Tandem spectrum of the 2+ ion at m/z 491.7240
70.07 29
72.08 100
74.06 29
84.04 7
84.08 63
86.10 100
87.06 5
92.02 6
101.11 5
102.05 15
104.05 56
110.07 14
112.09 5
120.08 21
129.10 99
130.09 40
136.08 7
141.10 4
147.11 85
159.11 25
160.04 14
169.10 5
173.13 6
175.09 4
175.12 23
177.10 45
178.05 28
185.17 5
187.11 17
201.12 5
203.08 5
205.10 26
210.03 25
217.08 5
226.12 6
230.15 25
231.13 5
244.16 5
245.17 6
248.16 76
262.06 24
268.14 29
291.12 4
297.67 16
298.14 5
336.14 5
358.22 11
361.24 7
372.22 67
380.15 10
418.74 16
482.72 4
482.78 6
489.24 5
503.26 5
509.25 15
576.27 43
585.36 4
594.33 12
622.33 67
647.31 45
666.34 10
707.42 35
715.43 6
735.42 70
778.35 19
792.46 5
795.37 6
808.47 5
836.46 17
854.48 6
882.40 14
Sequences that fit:
#1 GFMASAQDR - 0.99
Formula: C40H63N13O14S
Monoisotopic mass: 981.4338 Da
Intensity explained: 18%
Cleavages seen: 5 of 8
Residues whose order the peaks leave open: G1-F2, A6-D8
What each peak is: immonium Q-NH3 = 84.04, immonium M = 104.05, immonium R-NH3 = 112.09, immonium F = 120.08, y1 = 175.12, a2 = 177.10, b2 = 205.10, b3 = 336.14, p-H2O++ = 482.72, y4 = 489.24, y5 = 576.27, y6 = 647.31, y7 = 778.35

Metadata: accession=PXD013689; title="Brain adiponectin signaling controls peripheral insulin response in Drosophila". The material is from Drosophila melanogaster. Sample conditions: material: whole larvae lysate; extract: anti-Myc immunoprecipitation. Enzymatic digestion was performed using trypsin. The measurements were made on Q Exactive.